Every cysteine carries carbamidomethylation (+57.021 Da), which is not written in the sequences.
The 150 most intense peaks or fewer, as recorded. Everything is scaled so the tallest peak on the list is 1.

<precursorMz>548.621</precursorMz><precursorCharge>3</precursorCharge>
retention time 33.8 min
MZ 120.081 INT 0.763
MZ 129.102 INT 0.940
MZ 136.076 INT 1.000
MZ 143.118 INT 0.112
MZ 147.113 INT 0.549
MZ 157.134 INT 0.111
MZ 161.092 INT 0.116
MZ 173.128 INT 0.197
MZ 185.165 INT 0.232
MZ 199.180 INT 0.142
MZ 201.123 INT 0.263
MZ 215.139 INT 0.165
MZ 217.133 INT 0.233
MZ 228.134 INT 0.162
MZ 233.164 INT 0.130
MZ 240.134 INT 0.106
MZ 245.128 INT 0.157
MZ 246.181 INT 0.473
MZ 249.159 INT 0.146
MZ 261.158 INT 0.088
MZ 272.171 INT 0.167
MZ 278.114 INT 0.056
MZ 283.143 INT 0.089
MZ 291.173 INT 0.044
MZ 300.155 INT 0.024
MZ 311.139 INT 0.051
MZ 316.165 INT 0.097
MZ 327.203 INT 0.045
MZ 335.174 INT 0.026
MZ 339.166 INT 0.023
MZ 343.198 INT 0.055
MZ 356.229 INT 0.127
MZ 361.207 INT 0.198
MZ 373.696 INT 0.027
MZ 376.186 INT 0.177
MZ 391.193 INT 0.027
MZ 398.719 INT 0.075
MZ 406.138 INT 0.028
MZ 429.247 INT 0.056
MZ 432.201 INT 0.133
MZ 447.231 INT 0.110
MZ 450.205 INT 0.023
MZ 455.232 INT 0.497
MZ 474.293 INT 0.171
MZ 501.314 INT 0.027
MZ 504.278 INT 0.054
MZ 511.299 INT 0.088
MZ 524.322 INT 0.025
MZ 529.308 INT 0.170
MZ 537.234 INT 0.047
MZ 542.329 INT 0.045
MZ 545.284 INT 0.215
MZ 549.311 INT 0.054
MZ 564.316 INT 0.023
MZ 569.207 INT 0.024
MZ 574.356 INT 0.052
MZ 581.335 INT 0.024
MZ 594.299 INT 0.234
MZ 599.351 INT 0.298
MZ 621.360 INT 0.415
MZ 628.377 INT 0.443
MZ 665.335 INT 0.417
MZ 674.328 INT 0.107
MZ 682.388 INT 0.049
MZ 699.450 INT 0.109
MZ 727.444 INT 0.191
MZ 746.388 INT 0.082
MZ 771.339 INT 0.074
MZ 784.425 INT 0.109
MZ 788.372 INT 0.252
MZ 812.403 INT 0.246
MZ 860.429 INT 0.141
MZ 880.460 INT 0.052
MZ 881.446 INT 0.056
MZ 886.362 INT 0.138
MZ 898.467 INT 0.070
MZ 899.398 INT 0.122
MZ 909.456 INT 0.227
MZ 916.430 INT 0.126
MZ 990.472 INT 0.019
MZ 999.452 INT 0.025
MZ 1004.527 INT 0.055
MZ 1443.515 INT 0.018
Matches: {"KQVVSGM(+15.99)NYFLDVK": "almost certain, 99%"}
Mods: oxidation on M7
Molecular formula: C74H118N18O22S
Monoisotopic mass: 1642.8389 Da
Share of listed intensity explained: 45%
Cleavages seen: 10 of 13
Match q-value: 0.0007
Measured neutral mass: 1642.841 Da
Residues whose order the peaks leave open: K1-V3, V4-S5
Assigned peaks:
m/z 136.076: Imm-Y
m/z 129.102: y1-18
m/z 120.081: b2-18^2+
m/z 147.113: y1
m/z 246.181: y2
m/z 621.360: y5
m/z 599.351: b6
m/z 361.207: y3
m/z 376.186: FLD internal
m/z 474.293: y4
m/z 860.429: b8
m/z 356.229: b3
m/z 784.425: y6
m/z 240.134: b2-17
m/z 746.388: b7
m/z 898.467: y7
m/z 881.446: y7-17
m/z 343.198: y3-18
m/z 880.460: y7-18
m/z 682.388: b7-64
m/z 542.329: b5
m/z 327.203: QVV internal
m/z 291.173: b6-18^2+
m/z 406.138: SGM(+15.99)N internal
m/z 373.696: b7^2+
m/z 524.322: b5-18
m/z 581.335: b6-18

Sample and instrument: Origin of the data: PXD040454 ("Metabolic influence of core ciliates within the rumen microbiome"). The biological source of the sample is Capra hircus. Conditions of this sample: material: rumen fluid. Proteins were proteolysed with trypsin. Instrument used: Q Exactive HF.